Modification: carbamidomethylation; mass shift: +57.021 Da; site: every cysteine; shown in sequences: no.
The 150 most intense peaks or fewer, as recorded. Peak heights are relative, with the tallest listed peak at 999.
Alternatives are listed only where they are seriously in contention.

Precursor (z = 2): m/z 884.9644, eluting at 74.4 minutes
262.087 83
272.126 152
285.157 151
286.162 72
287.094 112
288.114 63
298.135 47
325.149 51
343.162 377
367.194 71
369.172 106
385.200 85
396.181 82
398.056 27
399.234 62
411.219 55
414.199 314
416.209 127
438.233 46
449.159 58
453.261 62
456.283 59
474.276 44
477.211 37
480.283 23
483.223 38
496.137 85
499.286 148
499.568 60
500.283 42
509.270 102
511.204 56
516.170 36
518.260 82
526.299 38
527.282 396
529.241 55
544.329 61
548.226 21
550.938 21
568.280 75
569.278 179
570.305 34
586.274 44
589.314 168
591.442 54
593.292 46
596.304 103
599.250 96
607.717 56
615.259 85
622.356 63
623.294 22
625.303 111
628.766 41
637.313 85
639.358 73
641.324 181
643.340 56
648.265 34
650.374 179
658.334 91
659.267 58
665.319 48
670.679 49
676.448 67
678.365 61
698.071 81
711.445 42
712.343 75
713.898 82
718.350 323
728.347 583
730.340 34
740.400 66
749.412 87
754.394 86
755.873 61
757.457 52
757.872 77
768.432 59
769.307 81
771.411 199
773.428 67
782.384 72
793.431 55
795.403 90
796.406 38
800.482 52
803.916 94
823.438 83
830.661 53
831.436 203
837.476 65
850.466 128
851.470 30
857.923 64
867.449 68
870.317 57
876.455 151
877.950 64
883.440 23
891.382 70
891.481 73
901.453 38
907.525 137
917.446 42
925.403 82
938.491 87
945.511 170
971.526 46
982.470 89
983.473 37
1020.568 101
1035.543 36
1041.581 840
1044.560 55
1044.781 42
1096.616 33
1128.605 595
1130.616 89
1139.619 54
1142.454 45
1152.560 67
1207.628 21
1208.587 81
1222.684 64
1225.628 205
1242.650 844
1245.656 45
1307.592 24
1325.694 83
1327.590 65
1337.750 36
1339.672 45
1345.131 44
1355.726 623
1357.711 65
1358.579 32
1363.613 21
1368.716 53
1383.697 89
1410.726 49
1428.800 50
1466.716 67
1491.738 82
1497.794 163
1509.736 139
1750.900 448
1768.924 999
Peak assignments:
precursor: 1768.924
y(11): 1242.650
y(9): 1041.581
y(12): 1355.726
y(10): 1128.605
b(8): 728.347
b(6): 527.282
b(4): 343.162
y(6): 718.350
b(5): 414.199
y(11)-NH3: 1225.628
y(7): 831.436
b(7): 641.324
y(5): 589.314
y(14): 1497.794
b(3): 272.126
precursor-NH3 2+: 876.455
a(6): 499.286
b(15): 1509.736
b(6)-H2O: 509.270
y(14) 2+: 749.412
b(10): 938.491
y(13) 2+: 713.898
b(15)-H2O: 1491.738
b(5)-H2O: 396.181
y(14)-H2O 2+: 740.400
y(12) 2+: 678.365
y(4)-H2O: 456.283
b(4)-H2O: 325.149
y(12)-H2O: 1337.750
Call: AAEAAINSPLLEDVDLK
Conf.: very strong
Mods: none; Molecular formula: C77H129N19O28; Backbone bonds with an ion: 10 of 16; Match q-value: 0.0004; Precursor neutral mass: 1767.914 Da

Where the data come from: Proteins were digested with trypsin. Acquired on timsTOF Pro.